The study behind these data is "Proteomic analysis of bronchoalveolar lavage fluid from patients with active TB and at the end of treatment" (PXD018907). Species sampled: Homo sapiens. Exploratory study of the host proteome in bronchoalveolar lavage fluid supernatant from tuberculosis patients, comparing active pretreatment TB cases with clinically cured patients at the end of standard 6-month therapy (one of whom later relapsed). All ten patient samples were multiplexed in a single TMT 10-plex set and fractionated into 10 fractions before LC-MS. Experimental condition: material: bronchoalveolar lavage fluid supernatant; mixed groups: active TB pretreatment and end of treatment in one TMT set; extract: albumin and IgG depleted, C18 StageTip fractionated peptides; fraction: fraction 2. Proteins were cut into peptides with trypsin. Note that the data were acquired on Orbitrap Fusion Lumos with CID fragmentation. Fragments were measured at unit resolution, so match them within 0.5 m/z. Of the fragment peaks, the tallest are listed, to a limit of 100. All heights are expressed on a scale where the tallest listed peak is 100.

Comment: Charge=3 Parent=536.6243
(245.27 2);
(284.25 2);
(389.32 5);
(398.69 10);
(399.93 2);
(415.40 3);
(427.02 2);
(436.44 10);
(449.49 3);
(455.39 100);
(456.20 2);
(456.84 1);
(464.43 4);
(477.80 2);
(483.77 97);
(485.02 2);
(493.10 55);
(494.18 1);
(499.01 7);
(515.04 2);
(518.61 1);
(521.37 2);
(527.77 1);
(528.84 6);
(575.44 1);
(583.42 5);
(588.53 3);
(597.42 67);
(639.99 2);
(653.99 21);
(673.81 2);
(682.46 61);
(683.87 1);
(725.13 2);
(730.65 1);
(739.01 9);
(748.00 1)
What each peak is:
245.27 → y2+
398.69 → b8+++
415.40 → y4+
436.44 → b9+++
455.39 → b10+++ or b6-H2O++
464.43 → b6++
493.10 → b11+++
528.84 → b7++
588.53 → b8-H2O++
597.42 → b8++
653.99 → b9++
682.46 → b10++
739.01 → b11++
Rank 1: [+229.1629]-ERGPEEEHLGIL [very strong, 99%]
Modified residues: a TMT 6/10/11-plex tag on the N-terminus
Elemental formula: C67[13C]4H115N18[15N]O23
Calculated monoisotopic mass: 1606.8518 Da
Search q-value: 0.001
Precursor neutral mass: 1606.851 Da